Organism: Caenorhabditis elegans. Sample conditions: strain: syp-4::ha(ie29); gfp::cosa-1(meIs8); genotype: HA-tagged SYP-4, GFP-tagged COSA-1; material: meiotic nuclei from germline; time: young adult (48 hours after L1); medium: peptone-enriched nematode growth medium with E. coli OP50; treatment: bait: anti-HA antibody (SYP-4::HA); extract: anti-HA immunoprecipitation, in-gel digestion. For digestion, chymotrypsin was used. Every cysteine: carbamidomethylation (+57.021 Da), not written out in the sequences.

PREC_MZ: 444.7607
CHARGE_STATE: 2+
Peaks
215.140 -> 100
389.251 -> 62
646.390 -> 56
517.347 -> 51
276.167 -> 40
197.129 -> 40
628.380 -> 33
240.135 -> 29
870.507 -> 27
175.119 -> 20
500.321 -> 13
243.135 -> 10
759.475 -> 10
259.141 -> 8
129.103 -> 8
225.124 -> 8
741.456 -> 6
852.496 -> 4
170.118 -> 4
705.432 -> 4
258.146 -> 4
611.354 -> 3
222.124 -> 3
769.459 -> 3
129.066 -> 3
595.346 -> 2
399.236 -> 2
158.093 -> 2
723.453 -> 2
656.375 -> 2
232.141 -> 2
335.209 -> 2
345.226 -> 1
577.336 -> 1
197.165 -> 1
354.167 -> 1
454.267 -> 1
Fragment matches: 158.09 y_1-NH3+ | 175.12 y_1+ | 215.14 a_2+ | 225.12 b_2-H2O+ | 240.14 internal EK-H2O | 243.14 b_2+ | 258.15 internal EK | 259.14 y_2-NH3+ | 276.17 y_2+ | 354.17 b_3-H2O+ | 389.25 y_3+ | 500.32 y_4-NH3+ | 517.35 y_4+ | 595.35 b_5-H2O+ | 628.38 y_5-H2O+ | 646.39 y_5+ | 759.48 y_6+
Call: EIEKITR (99%)
PTMs: none | Formula: C38H69N11O13 | Theoretical neutral mass: 887.5076 Da | Precursor error: -0.9 ppm | Share of listed intensity explained: 79% | Cleavages seen: 6 of 6 | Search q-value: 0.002 | Termini: one end was not made by the enzyme